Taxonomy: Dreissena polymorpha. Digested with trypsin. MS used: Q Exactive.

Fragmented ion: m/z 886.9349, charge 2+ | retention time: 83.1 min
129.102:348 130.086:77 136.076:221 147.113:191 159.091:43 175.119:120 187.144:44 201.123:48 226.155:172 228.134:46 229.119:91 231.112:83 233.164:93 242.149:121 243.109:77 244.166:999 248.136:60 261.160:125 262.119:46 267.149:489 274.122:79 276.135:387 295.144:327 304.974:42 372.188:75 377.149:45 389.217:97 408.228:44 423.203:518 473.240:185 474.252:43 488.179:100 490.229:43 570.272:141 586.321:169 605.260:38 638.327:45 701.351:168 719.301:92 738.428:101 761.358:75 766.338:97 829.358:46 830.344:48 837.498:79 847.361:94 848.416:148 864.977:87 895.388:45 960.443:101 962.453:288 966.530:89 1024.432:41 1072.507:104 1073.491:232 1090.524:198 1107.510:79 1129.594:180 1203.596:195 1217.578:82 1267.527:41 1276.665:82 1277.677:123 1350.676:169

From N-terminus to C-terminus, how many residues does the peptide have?
It contains 14 residues.

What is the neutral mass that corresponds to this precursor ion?
(m/z − 1.00728) × 2 = 1771.855 Da.

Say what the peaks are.
129.10: y1-H2O+, 130.09: y1-NH3+, 147.11: y1+, 201.12: internal DI-CO, 226.16: y2-H2O+, 228.13: internal IN, 229.12: internal DI, 233.16: internal FL-CO, 242.15: internal LQ, 243.11: internal QN, 244.17: y2+, 261.16: internal FL, 262.12: internal NF, 267.15: a2+, 276.14: internal FQ, 295.14: b2+, 377.15: internal NFD, 389.22: internal QFL, 423.20: b3+, 473.24: y4+, 490.23: internal NFDI, 570.27: b4+, 586.32: y5+, 701.35: y6+, 848.42: y7+, 962.45: y8+, 1072.51: b8+, 1073.49: y9-NH3+, 1090.52: y9+, 1203.60: y10+, 1350.68: y11+

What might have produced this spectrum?
- FFQFLQNFDINDPK [99%]

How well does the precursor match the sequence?
theoretical_mz=886.9358; error=-1.0 ppm.